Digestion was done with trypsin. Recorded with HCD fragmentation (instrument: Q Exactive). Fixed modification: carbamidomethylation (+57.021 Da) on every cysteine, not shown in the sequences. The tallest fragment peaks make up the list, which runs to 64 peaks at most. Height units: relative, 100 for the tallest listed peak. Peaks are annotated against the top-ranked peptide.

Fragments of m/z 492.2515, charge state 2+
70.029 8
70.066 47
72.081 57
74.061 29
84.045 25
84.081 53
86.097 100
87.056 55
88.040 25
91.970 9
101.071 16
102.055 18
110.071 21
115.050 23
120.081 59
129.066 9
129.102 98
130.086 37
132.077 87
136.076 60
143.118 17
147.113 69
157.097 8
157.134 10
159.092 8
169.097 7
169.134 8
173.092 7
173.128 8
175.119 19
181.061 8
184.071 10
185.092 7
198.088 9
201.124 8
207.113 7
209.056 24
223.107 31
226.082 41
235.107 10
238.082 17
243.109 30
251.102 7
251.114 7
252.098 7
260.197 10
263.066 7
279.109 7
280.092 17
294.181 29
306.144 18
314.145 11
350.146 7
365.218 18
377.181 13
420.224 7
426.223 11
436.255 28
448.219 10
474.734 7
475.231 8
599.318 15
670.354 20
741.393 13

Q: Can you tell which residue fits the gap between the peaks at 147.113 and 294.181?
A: That is a gap of 147.068, so it matches phenylalanine (F) (residue mass 147.068).

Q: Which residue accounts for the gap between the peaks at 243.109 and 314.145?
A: gap=71.036; residue=alanine (A); residue mass=71.037

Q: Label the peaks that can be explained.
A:
y1-H2O 129.102
y1 147.113
immonium Y 136.076
immonium F 120.081
a1 87.056
immonium K-NH3 84.081
b2-NH3 226.082
y1-NH3 130.086
b2 243.109
y2 294.181
y4 436.255
immonium Q-NH3 84.045
y6 670.354
y3 365.218
int AAY 306.144
immonium Q 101.071
y5 599.318
int AAYA 377.181
y7 741.393
b3 314.145

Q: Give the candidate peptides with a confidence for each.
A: NQAAYAAFK
Assignment confidence: 99%

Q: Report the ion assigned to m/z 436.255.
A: The peak at m/z 436.255 is the ion y4, which here means the last 4 residues (AAFK), charge 1+.